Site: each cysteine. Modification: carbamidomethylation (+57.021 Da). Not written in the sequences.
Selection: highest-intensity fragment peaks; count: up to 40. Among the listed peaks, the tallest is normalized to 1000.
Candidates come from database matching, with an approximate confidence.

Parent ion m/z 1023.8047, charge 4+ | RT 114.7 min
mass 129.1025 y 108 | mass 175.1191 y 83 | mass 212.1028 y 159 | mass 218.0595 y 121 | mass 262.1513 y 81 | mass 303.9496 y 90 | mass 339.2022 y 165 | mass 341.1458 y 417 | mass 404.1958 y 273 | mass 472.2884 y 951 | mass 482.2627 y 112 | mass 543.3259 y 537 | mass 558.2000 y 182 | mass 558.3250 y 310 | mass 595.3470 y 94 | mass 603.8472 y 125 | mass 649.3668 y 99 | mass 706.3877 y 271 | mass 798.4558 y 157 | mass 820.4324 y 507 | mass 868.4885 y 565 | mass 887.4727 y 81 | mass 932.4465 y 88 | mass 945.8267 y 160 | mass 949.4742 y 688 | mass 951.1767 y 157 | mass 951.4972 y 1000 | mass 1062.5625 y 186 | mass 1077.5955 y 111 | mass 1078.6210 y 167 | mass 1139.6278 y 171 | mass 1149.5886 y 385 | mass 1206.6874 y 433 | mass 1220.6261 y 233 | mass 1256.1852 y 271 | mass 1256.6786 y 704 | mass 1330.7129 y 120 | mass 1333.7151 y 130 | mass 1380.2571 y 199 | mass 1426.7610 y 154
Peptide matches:
  VKTSAAPGGVPLQPQDLEFTKLPN[+0.9840]GLVIASLENYAPLSR (0.80)
Measured neutral mass: 4091.190 Da
Peak identities: 175.1191 (y1+), 212.1028 (internal-PGG), 262.1513 (y2+), 339.2022 (internal-PLQ), 341.1458 (internal-PQD), 472.2884 (y4+), 482.2627 (internal-PN[+0.9840]GLV), 543.3259 (y5+), 558.3250 (b6+), 595.3470 (internal-PN[+0.9840]GLVI), 603.8472 (b13++), 706.3877 (y6+), 820.4324 (y7+), 868.4885 (b10+), 932.4465 (y8-NH3+), 949.4742 (y8+), 1062.5625 (y9+), 1078.6210 (b12+), 1139.6278 (b22++), 1149.5886 (y10+), 1206.6874 (b13+), 1220.6261 (y11+), 1330.7129 (b26++), 1333.7151 (y12+), 1380.2571 (b27++)

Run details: Sample from Mus musculus. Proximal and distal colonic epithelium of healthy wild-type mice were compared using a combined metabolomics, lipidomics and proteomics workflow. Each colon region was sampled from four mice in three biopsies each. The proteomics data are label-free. Conditions of this sample: genotype: wild type; health: healthy. Protein cleavage by trypsin. Fragmentation by HCD; spectra measured on Q Exactive HF-X.